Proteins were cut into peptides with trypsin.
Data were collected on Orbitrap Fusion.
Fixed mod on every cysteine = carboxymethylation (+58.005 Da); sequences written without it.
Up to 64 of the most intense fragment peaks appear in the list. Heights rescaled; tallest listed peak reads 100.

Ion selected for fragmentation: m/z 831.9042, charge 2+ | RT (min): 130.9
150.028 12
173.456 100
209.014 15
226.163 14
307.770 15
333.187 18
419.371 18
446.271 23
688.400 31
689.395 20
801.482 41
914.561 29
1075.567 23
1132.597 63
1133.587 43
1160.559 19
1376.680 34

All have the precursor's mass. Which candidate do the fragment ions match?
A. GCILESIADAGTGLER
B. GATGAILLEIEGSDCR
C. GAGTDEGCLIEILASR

Candidate C. b and y ions that find a matching peak: 0 for A, 1 for B and 8 for C.

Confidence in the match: 0.99
Assigned peaks: 333.187 (y3) | 446.271 (y4) | 688.400 (y6) | 801.482 (y7) | 914.561 (y8) | 1075.567 (y9) | 1132.597 (y10) | 1376.680 (y12)